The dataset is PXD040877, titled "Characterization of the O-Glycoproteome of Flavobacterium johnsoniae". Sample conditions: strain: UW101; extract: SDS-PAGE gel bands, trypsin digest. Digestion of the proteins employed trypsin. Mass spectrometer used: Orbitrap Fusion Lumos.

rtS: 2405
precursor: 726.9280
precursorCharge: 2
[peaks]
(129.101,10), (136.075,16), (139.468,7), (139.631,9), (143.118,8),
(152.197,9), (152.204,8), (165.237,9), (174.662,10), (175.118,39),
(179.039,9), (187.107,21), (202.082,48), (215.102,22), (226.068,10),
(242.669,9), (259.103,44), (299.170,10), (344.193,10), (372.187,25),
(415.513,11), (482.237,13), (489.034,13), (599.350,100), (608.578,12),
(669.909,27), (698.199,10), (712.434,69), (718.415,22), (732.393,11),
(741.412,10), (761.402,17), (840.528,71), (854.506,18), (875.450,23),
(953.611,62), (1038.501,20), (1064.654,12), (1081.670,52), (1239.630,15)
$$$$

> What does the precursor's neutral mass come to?
Using (m/z − 1.00728) × 2, the mass is 1451.841 Da.

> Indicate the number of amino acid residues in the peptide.
A total of 13 residues.

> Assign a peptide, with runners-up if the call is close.
NSGLQLKIPLVDR (confidence 0.99)

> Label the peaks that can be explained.
175.118 -> y1 | 599.350 -> y5 | 712.434 -> y6 | 840.528 -> y7 | 953.611 -> y8 | 1081.670 -> y9 | 669.909 -> y12++ | 202.082 -> b2 | 259.103 -> b3 | 372.187 -> b4 | 854.506 -> b8 | 482.237 -> b5-H2O | 344.193 -> a4 | 718.415 -> precursor-NH3++ | 187.107 -> int(VD-CO) | 215.102 -> int(VD) | 299.170 -> int(GLQ)

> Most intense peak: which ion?
The peak at m/z 599.350 is y5: the last 5 residues (PLVDR), charge 1+.

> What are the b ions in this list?
b2, b3, b4 and b8.

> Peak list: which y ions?
y1, y5, y6, y7, y8, y9 and y12.